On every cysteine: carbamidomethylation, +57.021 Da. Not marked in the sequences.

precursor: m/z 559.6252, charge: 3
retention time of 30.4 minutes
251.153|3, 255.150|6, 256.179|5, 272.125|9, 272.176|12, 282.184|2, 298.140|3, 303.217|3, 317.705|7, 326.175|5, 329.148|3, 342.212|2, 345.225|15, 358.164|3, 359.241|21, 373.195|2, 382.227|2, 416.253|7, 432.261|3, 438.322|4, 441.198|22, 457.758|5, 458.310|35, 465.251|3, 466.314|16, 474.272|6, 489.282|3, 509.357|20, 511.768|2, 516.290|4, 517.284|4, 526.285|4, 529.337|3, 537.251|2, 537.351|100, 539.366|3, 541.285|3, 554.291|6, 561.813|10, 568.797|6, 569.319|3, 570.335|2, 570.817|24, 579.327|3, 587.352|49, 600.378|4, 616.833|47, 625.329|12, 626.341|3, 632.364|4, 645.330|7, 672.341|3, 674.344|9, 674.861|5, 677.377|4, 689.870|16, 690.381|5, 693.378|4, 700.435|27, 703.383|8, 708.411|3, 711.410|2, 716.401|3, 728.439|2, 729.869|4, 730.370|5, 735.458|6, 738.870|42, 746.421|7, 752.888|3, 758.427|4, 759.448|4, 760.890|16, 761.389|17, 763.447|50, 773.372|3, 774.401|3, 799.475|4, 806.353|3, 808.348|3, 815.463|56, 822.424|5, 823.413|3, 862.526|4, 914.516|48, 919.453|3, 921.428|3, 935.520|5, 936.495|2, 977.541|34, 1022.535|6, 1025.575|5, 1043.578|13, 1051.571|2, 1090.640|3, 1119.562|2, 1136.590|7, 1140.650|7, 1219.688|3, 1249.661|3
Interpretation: GVDGVLNSLENFEKR
Conf.: 0.90
Molecular formula: C72H117N21O25
Precursor error: +0.5 ppm
Intensity explained: 16%
Cleavages seen: 12 of 14
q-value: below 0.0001
Source protein: DNA 3'-5' helicase (MXAN_1992, Q1DAU6)
Protein positions: 509-523
Neutral mass: 1675.854 Da
Fragment ions:
- b_3, 272.125
- y_2, 303.217
- b_4, 329.148
- y_3, 432.261
- y_8++, 511.768
- y_9++, 568.797
- y_4, 579.327
- y_10-NH3++, 616.833
- y_10++, 625.329
- y_11++, 674.861
- y_5, 693.378
- y_12++, 703.383
- y_13++, 760.890
- y_13++ iso1, 761.389
- y_6, 822.424
- y_7, 935.520
- y_8, 1022.535
- y_9-NH3, 1119.562
- y_9, 1136.590
- y_10, 1249.661
Probably mixed in: RVPLAPEVDLEVIAR, charge 3, m/z 559.66; its peaks: b_2 256.179, y_3 359.241, y_4 458.310, b_4 466.314, b_5 537.351, y_5 587.352, b_7 763.447, y_7 815.463, b_8 862.526, y_9 1043.578, b_10 1090.640

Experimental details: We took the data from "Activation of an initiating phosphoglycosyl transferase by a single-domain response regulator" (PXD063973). The analysed material came from Myxococcus xanthus DK 1622. Recorded for this sample: strain: DK1622 background; material: cells. Digestion of the proteins employed trypsin. Data were collected with HCD fragmentation on Orbitrap Exploris 480.